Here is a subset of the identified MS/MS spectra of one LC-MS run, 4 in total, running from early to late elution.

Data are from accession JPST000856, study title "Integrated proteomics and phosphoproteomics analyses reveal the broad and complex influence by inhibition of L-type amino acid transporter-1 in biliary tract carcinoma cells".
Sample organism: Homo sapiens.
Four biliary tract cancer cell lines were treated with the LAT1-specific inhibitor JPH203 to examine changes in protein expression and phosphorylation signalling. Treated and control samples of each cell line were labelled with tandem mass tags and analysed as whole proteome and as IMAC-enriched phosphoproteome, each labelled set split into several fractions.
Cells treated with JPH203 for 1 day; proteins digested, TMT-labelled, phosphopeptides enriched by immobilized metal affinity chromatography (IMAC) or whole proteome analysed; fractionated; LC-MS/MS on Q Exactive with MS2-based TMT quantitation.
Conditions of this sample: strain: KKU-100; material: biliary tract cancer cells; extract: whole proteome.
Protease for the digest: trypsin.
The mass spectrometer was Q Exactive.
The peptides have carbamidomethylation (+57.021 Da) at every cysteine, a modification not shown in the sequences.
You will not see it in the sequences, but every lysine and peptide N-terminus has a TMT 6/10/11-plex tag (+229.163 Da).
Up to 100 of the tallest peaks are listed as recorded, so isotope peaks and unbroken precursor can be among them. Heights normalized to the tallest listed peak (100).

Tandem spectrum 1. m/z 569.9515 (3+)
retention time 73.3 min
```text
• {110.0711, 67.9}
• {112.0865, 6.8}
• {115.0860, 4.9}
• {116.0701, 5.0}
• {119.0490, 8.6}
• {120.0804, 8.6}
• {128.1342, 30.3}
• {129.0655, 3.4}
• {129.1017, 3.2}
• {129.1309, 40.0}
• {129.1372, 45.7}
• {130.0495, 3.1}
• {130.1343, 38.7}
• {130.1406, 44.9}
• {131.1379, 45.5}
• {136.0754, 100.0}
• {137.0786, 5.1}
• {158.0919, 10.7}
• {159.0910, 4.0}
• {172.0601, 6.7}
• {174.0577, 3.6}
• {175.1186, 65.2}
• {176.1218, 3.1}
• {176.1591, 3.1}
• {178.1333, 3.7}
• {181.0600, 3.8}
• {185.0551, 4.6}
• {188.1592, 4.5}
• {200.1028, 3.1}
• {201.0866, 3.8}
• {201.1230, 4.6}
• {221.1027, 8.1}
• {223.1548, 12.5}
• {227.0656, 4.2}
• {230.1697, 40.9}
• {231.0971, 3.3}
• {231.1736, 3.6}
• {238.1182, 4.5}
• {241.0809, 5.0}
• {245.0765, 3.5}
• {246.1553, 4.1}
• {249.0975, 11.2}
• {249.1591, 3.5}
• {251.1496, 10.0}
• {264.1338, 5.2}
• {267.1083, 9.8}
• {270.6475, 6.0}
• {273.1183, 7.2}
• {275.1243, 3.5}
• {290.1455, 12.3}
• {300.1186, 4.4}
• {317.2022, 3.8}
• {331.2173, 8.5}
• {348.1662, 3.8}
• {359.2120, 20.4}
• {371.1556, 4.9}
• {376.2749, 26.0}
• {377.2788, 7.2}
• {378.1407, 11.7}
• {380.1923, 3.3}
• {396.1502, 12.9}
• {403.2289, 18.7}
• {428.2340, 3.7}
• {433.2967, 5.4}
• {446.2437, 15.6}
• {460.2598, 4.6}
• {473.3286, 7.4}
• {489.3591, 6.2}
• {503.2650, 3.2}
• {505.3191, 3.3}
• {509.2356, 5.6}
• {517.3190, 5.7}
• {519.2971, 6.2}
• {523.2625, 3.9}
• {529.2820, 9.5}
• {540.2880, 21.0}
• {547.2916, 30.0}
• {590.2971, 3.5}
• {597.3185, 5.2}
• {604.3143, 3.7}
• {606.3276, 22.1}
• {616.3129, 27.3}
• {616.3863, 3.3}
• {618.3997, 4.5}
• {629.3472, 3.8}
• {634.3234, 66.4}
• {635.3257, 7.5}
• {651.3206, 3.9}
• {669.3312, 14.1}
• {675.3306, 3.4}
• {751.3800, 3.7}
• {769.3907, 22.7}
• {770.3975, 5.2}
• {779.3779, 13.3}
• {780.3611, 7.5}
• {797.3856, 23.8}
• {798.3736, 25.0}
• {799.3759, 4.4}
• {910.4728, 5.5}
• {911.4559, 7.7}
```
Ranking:
1. ESTSYIEEHIDR, probability 99%
PTMs: only the fixed ones
Mass error: +0.7 ppm
Matched peaks:
H immonium	110.0711
R-NH3 immonium	112.0865
tag reporter	128.1342
tag reporter	129.1309
tag reporter	129.1372
tag reporter	130.1343
tag reporter	130.1406
tag reporter	131.1379
Y immonium	136.0754
Y immonium iso1	137.0786
y1-NH3	158.0919
y1	175.1186
y1 iso1	176.1218
internal-HI-CO	223.1548
cleaved tag	230.1697
cleaved tag iso1	231.1736
internal-EH-H2O	249.0975
internal-HI	251.1496
internal-EH	267.1083
y4++	270.6475
y2-NH3	273.1183
y2	290.1455
a1	331.2173
b1	359.2120
internal-EEH-H2O	378.1407
internal-EHI	380.1923
internal-EEH	396.1502
y3	403.2289
b2-H2O	428.2340
b2	446.2437
internal-IEEH	509.2356
a3	519.2971
y4-NH3	523.2625
b3-H2O	529.2820
y4	540.2880
b3	547.2916
a4	606.3276
b4-H2O	616.3129
b4	634.3234
b4 iso1	635.3257
y5-H2O	651.3206
y5	669.3312
a5	769.3907
a5 iso1	770.3975
b5-H2O	779.3779
y6-H2O	780.3611
b5	797.3856
y6	798.3736
y6 iso1	799.3759
b6	910.4728
y7	911.4559

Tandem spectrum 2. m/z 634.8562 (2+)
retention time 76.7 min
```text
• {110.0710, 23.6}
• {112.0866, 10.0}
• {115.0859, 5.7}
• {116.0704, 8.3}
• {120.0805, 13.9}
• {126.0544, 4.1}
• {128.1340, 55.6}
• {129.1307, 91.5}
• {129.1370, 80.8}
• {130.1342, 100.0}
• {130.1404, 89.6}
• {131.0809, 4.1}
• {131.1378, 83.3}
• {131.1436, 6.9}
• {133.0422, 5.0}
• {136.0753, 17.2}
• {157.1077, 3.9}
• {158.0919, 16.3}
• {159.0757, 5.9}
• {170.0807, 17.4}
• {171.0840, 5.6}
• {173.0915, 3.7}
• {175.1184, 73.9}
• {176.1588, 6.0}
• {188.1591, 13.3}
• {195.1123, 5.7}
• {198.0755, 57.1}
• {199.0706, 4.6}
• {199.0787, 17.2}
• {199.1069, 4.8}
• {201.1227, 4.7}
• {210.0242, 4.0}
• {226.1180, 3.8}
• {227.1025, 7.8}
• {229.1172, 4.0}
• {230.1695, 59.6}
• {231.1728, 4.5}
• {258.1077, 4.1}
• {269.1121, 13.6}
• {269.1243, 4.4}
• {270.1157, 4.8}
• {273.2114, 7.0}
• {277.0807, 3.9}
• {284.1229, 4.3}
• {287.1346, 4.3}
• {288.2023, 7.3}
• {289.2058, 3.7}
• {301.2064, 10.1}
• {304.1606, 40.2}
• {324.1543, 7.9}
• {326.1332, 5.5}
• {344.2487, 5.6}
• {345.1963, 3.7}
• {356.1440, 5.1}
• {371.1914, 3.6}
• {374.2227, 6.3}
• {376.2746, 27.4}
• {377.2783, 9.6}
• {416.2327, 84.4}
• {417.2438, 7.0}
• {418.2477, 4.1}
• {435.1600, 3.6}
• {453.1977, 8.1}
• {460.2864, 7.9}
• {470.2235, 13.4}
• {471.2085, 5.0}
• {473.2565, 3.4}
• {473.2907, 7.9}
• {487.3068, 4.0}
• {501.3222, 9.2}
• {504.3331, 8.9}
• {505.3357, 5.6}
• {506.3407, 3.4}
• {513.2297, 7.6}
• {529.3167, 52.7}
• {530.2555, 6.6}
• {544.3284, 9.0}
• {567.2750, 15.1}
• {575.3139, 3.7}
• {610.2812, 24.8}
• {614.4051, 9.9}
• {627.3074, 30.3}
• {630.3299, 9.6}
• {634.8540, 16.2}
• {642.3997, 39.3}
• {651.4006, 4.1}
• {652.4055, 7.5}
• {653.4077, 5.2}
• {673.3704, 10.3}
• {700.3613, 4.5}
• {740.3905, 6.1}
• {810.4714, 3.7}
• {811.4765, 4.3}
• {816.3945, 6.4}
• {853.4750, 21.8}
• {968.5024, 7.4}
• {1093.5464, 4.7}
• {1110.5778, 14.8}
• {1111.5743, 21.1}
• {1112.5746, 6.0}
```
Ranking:
1. ADLLPPEER, probability 99%
PTMs: only the fixed ones
Mass error: +0.3 ppm
Matched peaks:
R-NH3 immonium	112.0866
tag reporter	128.1340
tag reporter	129.1307
tag reporter	129.1370
tag reporter	130.1342
tag reporter	130.1404
tag reporter	131.1378
tag reporter	131.1436
y1-H2O	157.1077
y1-NH3	158.0919
y1	175.1184
internal-PP	195.1123
internal-PE-CO	199.1069
internal-DL-CO	201.1227
internal-PE	227.1025
internal-DL	229.1172
cleaved tag	230.1695
cleaved tag iso1	231.1728
a1	273.2114
y2-NH3	287.1346
b1	301.2064
y2	304.1606
internal-PPE	324.1543
internal-PEE	356.1440
b2	416.2327
internal-PPEE	453.1977
a3	501.3222
y4-NH3	513.2297
b3	529.3167
y4	530.2555
y5-NH3	610.2812
a4	614.4051
y5	627.3074
precursor++	634.8540
b4	642.3997
y6	740.3905
y7	853.4750
y8	968.5024

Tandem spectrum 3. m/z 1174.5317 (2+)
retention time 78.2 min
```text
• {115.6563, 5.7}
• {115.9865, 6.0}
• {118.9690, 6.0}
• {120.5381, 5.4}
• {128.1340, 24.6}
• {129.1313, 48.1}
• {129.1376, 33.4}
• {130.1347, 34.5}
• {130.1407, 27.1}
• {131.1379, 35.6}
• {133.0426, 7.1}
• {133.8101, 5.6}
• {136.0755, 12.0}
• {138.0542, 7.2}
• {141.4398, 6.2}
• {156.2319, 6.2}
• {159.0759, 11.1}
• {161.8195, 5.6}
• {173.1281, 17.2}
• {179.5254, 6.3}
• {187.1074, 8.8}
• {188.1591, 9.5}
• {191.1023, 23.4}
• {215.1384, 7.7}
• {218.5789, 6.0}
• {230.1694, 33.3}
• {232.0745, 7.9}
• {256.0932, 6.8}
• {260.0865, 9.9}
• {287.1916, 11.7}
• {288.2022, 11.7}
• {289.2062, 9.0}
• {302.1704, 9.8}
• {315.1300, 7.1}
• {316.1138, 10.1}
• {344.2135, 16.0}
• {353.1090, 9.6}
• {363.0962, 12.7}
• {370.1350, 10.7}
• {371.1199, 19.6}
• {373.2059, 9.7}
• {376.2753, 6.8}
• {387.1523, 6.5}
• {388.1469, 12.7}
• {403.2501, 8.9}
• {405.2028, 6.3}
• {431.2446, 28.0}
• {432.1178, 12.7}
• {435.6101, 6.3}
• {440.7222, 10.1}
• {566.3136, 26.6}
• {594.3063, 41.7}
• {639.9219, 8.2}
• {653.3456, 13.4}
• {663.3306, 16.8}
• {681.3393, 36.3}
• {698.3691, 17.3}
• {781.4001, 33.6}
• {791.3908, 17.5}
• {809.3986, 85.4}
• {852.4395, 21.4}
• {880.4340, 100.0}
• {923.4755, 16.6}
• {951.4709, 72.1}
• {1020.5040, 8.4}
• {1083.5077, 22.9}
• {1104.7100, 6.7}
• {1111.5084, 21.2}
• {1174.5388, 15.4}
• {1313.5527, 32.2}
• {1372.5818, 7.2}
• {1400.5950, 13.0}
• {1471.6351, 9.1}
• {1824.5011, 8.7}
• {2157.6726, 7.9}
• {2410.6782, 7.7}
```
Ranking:
1. GGSYSQAACSDSAQGSDVSLTA, probability 99%
PTMs: only the fixed ones
Mass error: +2.2 ppm
Matched peaks:
tag reporter	128.1340
tag reporter	129.1313
tag reporter	129.1376
tag reporter	130.1347
tag reporter	130.1407
tag reporter	131.1379
C(cam) immonium	133.0426
Y immonium	136.0755
internal-SA	159.0759
internal-VS	187.1074
y2	191.1023
internal-LT	215.1384
cleaved tag	230.1694
internal-AC	232.0745
internal-GSD	260.0865
b1	287.1916
internal-SLT	302.1704
b2	344.2135
internal-CSD	363.0962
y4-H2O	373.2059
internal-QGSD	388.1469
a3	403.2501
b3	431.2446
a4	566.3136
b4	594.3063
a5	653.3456
b5-H2O	663.3306
b5	681.3393
a6	781.4001
b6-H2O	791.3908
b6	809.3986
a7	852.4395
b7	880.4340
a8	923.4755
b8	951.4709
a9	1083.5077
b9	1111.5084
b11	1313.5527
b12	1400.5950
b13	1471.6351

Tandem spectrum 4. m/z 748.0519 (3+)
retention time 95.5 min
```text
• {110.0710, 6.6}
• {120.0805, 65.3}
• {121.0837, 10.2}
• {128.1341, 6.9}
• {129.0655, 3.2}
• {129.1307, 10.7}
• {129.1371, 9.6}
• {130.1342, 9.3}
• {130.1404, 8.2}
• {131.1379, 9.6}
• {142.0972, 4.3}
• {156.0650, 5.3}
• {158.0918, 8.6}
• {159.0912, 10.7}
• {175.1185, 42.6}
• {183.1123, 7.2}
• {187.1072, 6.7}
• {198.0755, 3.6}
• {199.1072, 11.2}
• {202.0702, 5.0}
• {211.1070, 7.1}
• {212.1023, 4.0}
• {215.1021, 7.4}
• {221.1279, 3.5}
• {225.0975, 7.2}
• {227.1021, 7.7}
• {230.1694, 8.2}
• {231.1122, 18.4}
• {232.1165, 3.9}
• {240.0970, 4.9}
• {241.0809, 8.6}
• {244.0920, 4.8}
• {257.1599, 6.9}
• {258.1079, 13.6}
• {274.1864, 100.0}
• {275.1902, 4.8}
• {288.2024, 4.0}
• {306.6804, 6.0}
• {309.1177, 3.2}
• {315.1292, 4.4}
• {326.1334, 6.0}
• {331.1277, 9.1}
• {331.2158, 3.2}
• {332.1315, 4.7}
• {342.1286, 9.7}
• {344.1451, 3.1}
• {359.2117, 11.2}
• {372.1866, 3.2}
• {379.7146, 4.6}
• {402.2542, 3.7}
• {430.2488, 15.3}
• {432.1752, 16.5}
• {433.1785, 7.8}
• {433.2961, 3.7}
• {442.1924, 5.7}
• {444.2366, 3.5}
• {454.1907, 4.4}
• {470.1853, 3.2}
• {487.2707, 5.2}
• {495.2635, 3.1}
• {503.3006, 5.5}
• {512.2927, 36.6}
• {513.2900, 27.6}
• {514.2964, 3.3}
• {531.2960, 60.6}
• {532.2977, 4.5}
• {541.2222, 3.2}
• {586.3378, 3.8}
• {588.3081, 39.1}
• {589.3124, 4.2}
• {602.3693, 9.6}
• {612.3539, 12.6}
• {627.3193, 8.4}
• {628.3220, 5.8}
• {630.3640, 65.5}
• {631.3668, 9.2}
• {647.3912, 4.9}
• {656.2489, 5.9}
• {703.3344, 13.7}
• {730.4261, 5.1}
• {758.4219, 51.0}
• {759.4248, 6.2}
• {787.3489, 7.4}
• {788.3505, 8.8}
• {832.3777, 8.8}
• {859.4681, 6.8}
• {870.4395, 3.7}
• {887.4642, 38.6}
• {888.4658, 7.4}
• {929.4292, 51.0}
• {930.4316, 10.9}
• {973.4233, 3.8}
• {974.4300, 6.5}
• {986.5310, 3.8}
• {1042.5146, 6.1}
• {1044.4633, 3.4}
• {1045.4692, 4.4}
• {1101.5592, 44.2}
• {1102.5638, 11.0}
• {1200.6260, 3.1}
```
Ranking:
1. EATVQEVDVIPEDGAADVR, probability 98%
PTMs: only the fixed ones
Mass error: +0.5 ppm
Matched peaks:
tag reporter	128.1341
internal-GA	129.0655
tag reporter	129.1307
tag reporter	129.1371
tag reporter	130.1342
tag reporter	130.1404
tag reporter	131.1379
y1-NH3	158.0918
y1	175.1185
internal-VD-CO	187.1072
internal-PE-CO	199.1072
internal-VD	215.1021
internal-PE	227.1021
cleaved tag	230.1694
internal-QE-H2O	240.0970
internal-DGA	244.0920
y2-NH3	257.1599
internal-QE	258.1079
y2	274.1864
y2 iso1	275.1902
internal-DGAA	315.1292
internal-EVD-H2O	326.1334
a1	331.2158
internal-PED	342.1286
internal-EVD	344.1451
b1	359.2117
y3-NH3	372.1866
a2	402.2542
b2	430.2488
internal-PEDGA	470.1853
a3	503.3006
b3	531.2960
b3 iso1	532.2977
internal-PEDGAA	541.2222
y6	588.3081
y6 iso1	589.3124
a4	602.3693
b4-H2O	612.3539
b4	630.3640
b4 iso1	631.3668
y7	703.3344
a5	730.4261
b5	758.4219
b5 iso1	759.4248
y8	832.3777
a6	859.4681
b6-NH3	870.4395
b6	887.4642
b6 iso1	888.4658
y9	929.4292
y9 iso1	930.4316
b7	986.5310
y10	1042.5146
b8	1101.5592
b8 iso1	1102.5638
b9	1200.6260